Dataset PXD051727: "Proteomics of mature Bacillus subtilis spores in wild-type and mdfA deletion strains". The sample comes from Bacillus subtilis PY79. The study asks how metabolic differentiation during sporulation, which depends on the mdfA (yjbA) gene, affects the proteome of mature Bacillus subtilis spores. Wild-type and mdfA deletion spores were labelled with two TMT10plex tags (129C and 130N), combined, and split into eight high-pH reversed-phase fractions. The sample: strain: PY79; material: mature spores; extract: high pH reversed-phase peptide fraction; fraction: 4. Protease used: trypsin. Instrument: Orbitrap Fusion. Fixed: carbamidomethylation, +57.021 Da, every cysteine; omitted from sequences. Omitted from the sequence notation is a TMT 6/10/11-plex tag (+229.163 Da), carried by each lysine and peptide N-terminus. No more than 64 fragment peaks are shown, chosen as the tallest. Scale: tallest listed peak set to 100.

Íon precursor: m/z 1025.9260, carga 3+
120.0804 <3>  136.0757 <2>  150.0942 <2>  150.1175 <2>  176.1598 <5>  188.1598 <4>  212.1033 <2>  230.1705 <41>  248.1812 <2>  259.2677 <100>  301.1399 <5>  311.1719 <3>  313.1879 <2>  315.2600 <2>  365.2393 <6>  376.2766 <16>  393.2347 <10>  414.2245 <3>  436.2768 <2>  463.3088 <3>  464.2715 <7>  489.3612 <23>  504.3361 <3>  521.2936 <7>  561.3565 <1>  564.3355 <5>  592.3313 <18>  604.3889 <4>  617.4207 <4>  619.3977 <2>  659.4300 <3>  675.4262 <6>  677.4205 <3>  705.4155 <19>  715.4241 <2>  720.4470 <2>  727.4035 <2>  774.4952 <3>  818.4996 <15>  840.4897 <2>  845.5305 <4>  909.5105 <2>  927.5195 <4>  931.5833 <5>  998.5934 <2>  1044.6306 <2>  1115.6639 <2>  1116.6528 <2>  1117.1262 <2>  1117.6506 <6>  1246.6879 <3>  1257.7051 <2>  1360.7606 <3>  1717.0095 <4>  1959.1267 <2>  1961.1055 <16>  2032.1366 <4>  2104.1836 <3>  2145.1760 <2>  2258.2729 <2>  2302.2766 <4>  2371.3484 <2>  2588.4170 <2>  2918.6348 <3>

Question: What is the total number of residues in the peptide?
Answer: The peptide has 23 residues.

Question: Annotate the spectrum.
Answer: Y immonium = 136.0757, tag ion = 230.1705, internal-AGAI = 313.1879, a_1 = 365.2393, y_1 = 376.2766, b_1 = 393.2347, a_2 = 436.2768, b_2 = 464.2715, y_2 = 489.3612, b_3 = 521.2936, a_4 = 564.3355, b_4 = 592.3313, y_3 = 604.3889, y_4 = 675.4262, a_5 = 677.4205, b_5 = 705.4155, internal-DEIK = 715.4241, y_5 = 774.4952, b_6 = 818.4996, y_6 = 845.5305, b_7 = 931.5833, y_8 = 1044.6306, y_9 = 1115.6639, b_9 = 1117.6506, b_10 = 1246.6879, y_14 = 1959.1267, b_14 = 1961.1055, b_15 = 2032.1366, y_16 = 2145.1760, y_17 = 2258.2729, b_18 = 2302.2766, y_18 = 2371.3484

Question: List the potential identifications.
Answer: YAGAIIIADEIKEDAAQAVADLK
Certainty: 0.99
Alternatives: none in contention

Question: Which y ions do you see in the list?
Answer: y1, y2, y3, y4, y5, y6, y8, y9, y14, y16, y17 and y18.

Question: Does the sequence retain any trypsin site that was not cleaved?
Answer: 1 left uncut: after K12.

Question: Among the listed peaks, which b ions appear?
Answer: b1, b2, b3, b4, b5, b6, b7, b9, b10, b14, b15 and b18.